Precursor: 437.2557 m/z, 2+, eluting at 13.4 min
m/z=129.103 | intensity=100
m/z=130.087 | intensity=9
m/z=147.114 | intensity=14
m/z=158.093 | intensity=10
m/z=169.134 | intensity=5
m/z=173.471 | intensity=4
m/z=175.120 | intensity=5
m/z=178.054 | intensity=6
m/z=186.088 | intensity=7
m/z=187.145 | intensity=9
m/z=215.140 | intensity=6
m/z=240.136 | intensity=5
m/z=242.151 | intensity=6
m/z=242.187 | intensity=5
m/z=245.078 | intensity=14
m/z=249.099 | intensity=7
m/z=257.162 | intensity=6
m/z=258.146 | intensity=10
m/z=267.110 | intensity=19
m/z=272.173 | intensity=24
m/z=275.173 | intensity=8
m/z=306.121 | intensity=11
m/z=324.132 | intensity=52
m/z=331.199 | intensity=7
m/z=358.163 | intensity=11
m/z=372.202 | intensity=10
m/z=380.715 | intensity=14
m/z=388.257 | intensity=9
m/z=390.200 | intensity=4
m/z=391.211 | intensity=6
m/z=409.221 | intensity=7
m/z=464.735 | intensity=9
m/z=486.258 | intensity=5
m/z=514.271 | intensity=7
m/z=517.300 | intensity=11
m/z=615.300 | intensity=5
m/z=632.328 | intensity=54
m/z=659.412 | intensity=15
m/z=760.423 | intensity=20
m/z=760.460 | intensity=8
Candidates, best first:
* LKDELQK (0.99)
Monoisotopic mass: 872.4967 Da
Precursor mass error: +0.1 ppm
Intensity explained: 53%
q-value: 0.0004
Protein: Small ribosomal subunit protein uS3 (rpsC, Q1Q151)
Position in protein: 87-93
Organism: Kuenenia stuttgartiensis
Neutral mass: 872.497 Da
Residues whose order the peaks leave open: none
Fragment matches:
ion	m/z
y1	147.11
y2	275.17
y3	388.26
y4	517.30
y5	632.33
y6	760.42
y6^2	380.72
b2	242.19
b4	486.26
y1-18	129.10
y1-17	130.09
y2-18	257.16
y2-17	258.15
y5-17	615.30
y6-17^2	372.20
int. DEL	358.16

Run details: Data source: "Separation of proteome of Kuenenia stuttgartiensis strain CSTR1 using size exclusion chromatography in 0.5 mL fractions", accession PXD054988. The sample was taken from Candidatus Kuenenia stuttgartensis. Sample conditions: run type: fraction series; strain: CSTR1; material: cell extract; extract: size exclusion fraction F4 (0.5 mL); fraction: F4. The digesting enzyme was trypsin. Acquisition details: instrument Orbitrap Fusion, fragmentation HCD.